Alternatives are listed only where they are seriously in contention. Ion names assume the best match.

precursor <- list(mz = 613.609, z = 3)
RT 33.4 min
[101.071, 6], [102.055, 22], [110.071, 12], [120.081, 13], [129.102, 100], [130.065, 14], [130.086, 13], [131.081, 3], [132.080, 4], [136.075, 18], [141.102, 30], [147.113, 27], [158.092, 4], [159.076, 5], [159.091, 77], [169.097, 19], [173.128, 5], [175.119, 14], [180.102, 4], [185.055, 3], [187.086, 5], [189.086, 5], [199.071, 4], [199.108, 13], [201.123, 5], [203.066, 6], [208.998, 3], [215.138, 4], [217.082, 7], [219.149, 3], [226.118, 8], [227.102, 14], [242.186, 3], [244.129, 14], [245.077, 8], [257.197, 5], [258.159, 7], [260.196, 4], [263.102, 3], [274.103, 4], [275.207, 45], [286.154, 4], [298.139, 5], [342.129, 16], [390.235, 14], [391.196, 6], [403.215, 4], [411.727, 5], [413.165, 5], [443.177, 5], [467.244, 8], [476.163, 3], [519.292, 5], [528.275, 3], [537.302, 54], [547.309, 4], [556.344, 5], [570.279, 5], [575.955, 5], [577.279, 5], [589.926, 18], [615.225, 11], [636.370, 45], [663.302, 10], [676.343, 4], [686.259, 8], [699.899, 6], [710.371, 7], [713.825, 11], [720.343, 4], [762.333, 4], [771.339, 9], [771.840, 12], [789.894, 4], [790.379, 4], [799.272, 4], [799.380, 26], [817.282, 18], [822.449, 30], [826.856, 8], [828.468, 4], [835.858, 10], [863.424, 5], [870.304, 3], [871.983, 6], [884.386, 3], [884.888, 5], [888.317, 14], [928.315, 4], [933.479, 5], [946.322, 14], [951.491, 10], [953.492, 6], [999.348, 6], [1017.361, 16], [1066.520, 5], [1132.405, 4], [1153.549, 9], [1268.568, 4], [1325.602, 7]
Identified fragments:
m/z 147.11: y1
m/z 275.21: y2
m/z 390.24: y3
m/z 537.30: y4
m/z 636.37: y5
m/z 822.45: y6
m/z 411.73: y6 2+
m/z 951.49: y7
m/z 1066.52: y8
m/z 1153.55: y9
m/z 577.28: y9 2+
m/z 1268.57: y10
m/z 1325.60: y11
m/z 663.30: y11 2+
m/z 713.83: y12 2+
m/z 771.34: y13 2+
m/z 835.86: y14 2+
m/z 884.39: y15 2+
m/z 589.93: y15 3+
m/z 169.10: b2
m/z 298.14: b3
m/z 413.17: b4
m/z 686.26: b7
m/z 888.32: b9
m/z 1017.36: b10
m/z 129.10: y1-H2O
m/z 130.09: y1-NH3
m/z 257.20: y2-H2O
m/z 519.29: y4-H2O
m/z 403.22: y6-NH3 2+
m/z 933.48: y7-H2O
m/z 467.24: y7-H2O 2+
m/z 762.33: y13-H2O 2+
m/z 826.86: y14-H2O 2+
m/z 870.30: b9-H2O
m/z 999.35: b10-H2O
m/z 141.10: a2
m/z 131.08: TG-CO internal
m/z 159.08: TG internal
m/z 185.06: DS-H2O internal
m/z 189.09: DT-CO internal
m/z 199.07: DT-H2O internal
m/z 199.11: PE-CO internal
m/z 203.07: DS internal
m/z 217.08: DT internal
m/z 227.10: PE internal
m/z 244.13: DK internal
m/z 245.08: ED internal
m/z 258.16: WV-CO internal
m/z 263.10: FD internal
m/z 274.10: DTG internal
m/z 286.15: WV internal
m/z 342.13: PED internal
m/z 391.20: FDK internal
m/z 443.18: PEDT internal
m/z 615.23: PEDTGD internal
m/z 102.06: imm. E
m/z 120.08: imm. F
m/z 159.09: imm. W
m/z 771.84: y13 2+ 13C
m/z 884.89: y15 2+ 13C
Assignment: APEDTGDSDEWVFDKK
Est. probability: 0.99
Molecular formula: C80H115N19O31
Calculated monoisotopic mass: 1837.8006 Da
Share of listed intensity explained: 76%
Source protein: Myosin-binding protein C, cardiac-type (MYBPC3, Q14896)
Organism: Homo sapiens
Observed mass: 1837.805 Da

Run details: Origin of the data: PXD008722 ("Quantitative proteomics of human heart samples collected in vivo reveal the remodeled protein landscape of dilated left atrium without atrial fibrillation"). This sample is of Homo sapiens origin. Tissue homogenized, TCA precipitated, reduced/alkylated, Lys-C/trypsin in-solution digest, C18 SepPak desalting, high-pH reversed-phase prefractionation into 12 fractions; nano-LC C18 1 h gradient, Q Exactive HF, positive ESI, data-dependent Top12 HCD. The sample: material: right atrium biopsy; clinical group: mitral valve regurgitation; fraction: 9. The peptides result from digestion with trypsin. The peptide ions were fragmented by HCD.